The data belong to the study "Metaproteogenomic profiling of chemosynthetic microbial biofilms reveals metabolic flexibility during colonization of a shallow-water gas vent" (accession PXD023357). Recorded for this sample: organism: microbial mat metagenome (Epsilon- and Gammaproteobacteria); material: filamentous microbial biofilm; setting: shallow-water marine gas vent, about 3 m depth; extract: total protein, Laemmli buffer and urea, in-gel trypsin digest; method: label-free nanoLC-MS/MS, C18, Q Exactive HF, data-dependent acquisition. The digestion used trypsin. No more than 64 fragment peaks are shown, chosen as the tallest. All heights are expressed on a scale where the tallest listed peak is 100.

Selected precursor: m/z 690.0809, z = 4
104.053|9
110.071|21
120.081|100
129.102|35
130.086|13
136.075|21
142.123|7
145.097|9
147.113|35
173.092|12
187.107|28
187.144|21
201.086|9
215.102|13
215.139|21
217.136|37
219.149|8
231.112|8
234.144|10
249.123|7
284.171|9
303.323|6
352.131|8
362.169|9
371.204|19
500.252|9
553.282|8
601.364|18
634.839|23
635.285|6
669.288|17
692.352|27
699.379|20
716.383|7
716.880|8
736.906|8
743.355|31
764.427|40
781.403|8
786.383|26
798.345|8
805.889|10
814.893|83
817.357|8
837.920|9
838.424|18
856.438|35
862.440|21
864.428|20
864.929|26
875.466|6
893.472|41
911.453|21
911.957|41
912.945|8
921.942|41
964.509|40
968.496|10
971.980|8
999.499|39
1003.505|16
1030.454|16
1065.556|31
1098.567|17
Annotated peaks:
- y1, 147.113
- y2, 284.171
- y3, 371.204
- y6, 699.379
- y7, 862.440
- y8, 999.499
- y8++, 500.252
- y9, 1098.567
- y11++, 634.839
- y12++, 692.352
- y14++, 786.383
- y15++, 814.893
- y16++, 864.428
- y17++, 921.942
- b2, 215.139
- b6, 669.288
- b9, 1030.454
- y1-H2O, 129.102
- y1-NH3, 130.086
- y15-H2O++, 805.889
- y17-H2O++, 912.945
- b7-H2O, 798.345
- a2, 187.144
- internal-VD-CO, 187.107
- internal-VD, 215.102
- internal-GM[+15.9949]F, 352.131
- internal-FVD, 362.169
- imm. M, 104.053
- imm. H, 110.071
- imm. F, 120.081
- imm. Y, 136.075
- y16++ iso1, 864.929
Putative peptide: ITSYGM[+15.9949]FVDVGGMDGLVHYSQISHK
Confidence: almost certain, 99%
Formula: C122H185N31O38S2
Theoretical neutral mass: 2756.2938 Da
Precursor mass error: +0.2 ppm
Matched intensity: 59%
Backbone bonds with an ion: 15 of 24
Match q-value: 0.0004
Residues whose order the peaks leave open: I1-T2, S3-M6, F7-V8, G12-M13, G15-L16, S20-I22